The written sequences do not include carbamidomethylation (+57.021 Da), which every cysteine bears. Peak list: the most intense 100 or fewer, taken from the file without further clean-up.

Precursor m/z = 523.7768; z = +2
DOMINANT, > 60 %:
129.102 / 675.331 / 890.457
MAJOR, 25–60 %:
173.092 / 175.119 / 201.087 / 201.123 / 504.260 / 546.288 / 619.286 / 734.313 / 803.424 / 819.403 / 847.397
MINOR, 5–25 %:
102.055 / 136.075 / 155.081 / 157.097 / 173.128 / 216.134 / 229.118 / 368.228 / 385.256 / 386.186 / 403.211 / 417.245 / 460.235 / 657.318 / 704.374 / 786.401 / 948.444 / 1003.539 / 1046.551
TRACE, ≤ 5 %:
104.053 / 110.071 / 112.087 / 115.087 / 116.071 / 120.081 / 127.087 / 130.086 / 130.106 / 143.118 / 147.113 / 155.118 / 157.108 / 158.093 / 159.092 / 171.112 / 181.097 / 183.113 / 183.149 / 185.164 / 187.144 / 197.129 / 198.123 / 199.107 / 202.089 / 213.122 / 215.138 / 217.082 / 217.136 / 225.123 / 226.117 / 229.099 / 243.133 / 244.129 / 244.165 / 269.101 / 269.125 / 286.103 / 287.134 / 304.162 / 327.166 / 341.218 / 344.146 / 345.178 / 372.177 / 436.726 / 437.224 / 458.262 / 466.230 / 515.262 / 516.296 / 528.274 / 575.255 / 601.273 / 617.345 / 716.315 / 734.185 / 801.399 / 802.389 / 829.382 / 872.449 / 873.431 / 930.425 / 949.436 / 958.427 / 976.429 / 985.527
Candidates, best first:
- (+43.01)-LSKEEIER (0.80)
Measured neutral mass: 1045.539 Da
Annotation:
a1 129.102
y5 675.331
y7 890.457
y6 803.424
y1 175.119
y4 546.288
immonium E 102.055
a2 216.134
y3 417.245
b1 157.097
y5-H2O 657.318
y6-NH3 786.401
precursor 1046.551
y2 304.162
y7-NH3 873.431
y1-NH3 158.093
int(EI-CO) 215.138
a1 isotope 130.106
y7-NH3^2 437.224
b2-H2O 226.117
int(EI-H2O) 225.123
y2-NH3 287.134
y4-H2O 528.274
immonium R-NH3 112.087
int(EI) 243.133
b2 244.129
precursor-NH3^2 515.262
a2 isotope 217.136
b7^2 436.726
int(SKE-H2O) 327.166
int(EEI) 372.177
int(SKE) 345.178
y1-H2O 157.108

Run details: The sample material stems from Homo sapiens. Conditions of this sample: strain: MCF7; material: whole cell lysate; extract: affinity pull-down on immobilised UNC0965 (biotinylated UNC0638). Protein digestion was performed with trypsin. The peptides were measured on Q Exactive. Charge deconvolution was applied to those fragments whose charge was readable.